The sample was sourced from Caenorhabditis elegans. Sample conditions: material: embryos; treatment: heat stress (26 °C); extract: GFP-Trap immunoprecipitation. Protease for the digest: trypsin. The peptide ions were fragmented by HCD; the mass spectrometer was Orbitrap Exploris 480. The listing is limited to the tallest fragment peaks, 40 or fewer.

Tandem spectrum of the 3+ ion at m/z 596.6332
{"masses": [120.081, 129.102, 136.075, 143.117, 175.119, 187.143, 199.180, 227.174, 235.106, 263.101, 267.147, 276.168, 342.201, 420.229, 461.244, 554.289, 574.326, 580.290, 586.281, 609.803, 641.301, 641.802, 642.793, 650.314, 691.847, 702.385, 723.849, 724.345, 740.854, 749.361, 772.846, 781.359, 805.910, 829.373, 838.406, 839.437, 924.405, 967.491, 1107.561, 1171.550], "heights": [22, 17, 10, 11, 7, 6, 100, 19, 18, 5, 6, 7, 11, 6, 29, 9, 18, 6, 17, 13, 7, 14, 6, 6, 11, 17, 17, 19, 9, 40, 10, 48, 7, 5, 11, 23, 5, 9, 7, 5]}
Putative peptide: LIDFQGM[+15.9949]QHQIGQTR 99%
Elemental formula: C76H122N24O24S
Calculated monoisotopic mass: 1786.8785 Da
Bond coverage: 11 of 14
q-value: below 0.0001
Source protein: Short/branched chain specific acyl-CoA dehydrogenase, mitochondrial (acdh-3, O44549)
Peak identities: 199.180 a2, 781.359 y13(2+), 749.361 y13-CH4SO(2+), 461.244 y4, 839.437 y7, 120.081 imm. F, 227.174 b2, 724.345 y12(2+) isotope, 574.326 y5, 235.106 int. DF-CO, 586.281 y10(2+), 723.849 y12(2+), 702.385 y6, 641.802 y11-NH3(2+), 691.847 y12-CH4SO(2+), 342.201 b3, 772.846 y13-NH3(2+), 967.491 y8, 641.301 y11-H2O(2+), 1107.561 y10-CH4SO, 175.119 y1, 276.168 y2, 650.314 y11(2+), 420.229 y7(2+), 829.373 y14-NH3(2+), 1171.550 y10, 263.101 int. DF